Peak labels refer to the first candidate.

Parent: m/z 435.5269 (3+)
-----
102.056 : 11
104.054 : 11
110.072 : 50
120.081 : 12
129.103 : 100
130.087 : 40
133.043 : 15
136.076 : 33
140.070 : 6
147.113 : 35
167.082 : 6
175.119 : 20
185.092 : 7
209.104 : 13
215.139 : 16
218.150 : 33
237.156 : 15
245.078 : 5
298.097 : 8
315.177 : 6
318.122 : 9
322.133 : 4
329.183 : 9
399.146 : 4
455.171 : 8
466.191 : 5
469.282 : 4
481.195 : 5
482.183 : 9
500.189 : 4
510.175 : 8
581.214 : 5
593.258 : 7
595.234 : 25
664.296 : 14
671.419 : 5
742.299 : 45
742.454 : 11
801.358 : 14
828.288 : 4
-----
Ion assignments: 147.113 = y1 +K, 218.150 = y2 +A, 593.258 = y5 +MDE, 664.296 = y6 +A, 801.358 = y7 +H, 481.195 = y8^2+ +C[+57.0215], 129.103 = y1-H2O, 130.087 = y1-NH3, 329.183 = y3-H2O, 215.139 = a2, 399.146 = int(TC[+57.0215]H), 455.171 = int(HAMD), 102.056 = E immonium, 104.054 = M immonium, 110.072 = H immonium, 133.043 = C(cam) immonium
Likeliest peptide: IETC[+57.0215]HAMDEAK
Posterior probability: 98%
Calculated monoisotopic mass: 1303.5537 Da
Precursor mass error: +4.0 ppm
Intensity explained: 58%
Backbone bonds with an ion: 6 of 10
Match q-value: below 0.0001
Precursor neutral mass: 1303.559 Da
Stretches of unproven order: I1-T3, M7-E9

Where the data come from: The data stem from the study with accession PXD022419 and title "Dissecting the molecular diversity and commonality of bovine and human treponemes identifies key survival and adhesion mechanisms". Protease: trypsin. The instrument in this experiment was Q Exactive.